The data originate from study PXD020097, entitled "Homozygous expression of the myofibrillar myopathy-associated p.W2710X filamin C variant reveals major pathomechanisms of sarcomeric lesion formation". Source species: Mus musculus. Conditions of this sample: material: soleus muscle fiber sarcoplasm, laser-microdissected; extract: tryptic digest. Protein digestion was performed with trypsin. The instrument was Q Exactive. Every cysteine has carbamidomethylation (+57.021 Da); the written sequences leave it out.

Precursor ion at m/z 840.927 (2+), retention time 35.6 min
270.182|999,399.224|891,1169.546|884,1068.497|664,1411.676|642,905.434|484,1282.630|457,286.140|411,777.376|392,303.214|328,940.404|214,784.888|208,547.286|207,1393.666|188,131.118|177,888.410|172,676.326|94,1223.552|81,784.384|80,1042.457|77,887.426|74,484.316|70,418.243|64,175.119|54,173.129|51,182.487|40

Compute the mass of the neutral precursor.
1679.839 Da, which is the difference m/z − 1.00728 multiplied by 2.

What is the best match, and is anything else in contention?
  IK[Formyl]ELTYQTEEDRK [85%]

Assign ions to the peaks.
- b2, 270.182
- internal K[Formyl]E, 286.140
- y2, 303.214
- b3, 399.224
- y3, 418.243
- y4, 547.286
- y5, 676.326
- y6, 777.376
- y12++, 784.384
- y7-H2O, 887.426
- y7-NH3, 888.410
- y7, 905.434
- y8, 1068.497
- y9, 1169.546
- y10, 1282.630
- y11-H2O, 1393.666
- y11, 1411.676

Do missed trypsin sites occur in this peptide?
Number missed: 1, directly after R12.

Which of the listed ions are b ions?
b2 and b3.